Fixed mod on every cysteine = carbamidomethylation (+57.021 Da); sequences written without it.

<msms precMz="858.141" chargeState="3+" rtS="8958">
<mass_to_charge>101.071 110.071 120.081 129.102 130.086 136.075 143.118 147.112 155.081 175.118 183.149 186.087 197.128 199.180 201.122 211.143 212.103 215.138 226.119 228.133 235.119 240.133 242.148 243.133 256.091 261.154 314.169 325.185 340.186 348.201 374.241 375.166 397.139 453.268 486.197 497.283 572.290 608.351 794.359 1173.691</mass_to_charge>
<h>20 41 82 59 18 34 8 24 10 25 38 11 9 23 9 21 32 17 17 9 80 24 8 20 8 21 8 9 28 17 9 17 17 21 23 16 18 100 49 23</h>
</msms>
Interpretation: QGSFTIEKPSPNIPIELIPHINK
Est. probability: 0.90
PTMs: none; Chemical formula: C118H190N30O34; Calculated monoisotopic mass: 2571.4061 Da; Cleavages seen: 6 of 22; Organism: Homo sapiens; Observed mass: 2571.401 Da
What each peak is: a1+ (101.071) | imm H (110.071) | imm F (120.081) | y1-H2O+ (129.102) | y1-NH3+ (130.086) | y1+ (147.112) | b2+ (186.087) | b3-NH3+ (256.091) | y2+ (261.154) | int PNI (325.185) | int PIE (340.186) | int IPH (348.201) | y3+ (374.241) | int IPIE (453.268) | y5+ (608.351) | y10+ (1173.691)

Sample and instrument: The sample analysed here came from Homo sapiens. Sample details: strain: HUVEC (primary human umbilical vein endothelial cells); material: endothelial cells; treatment: interleukin 1-beta; extract: nuclear protein fraction; method: label-free DDA, Q Exactive. Proteins were proteolysed with trypsin. Tandem mass spectra were obtained by HCD.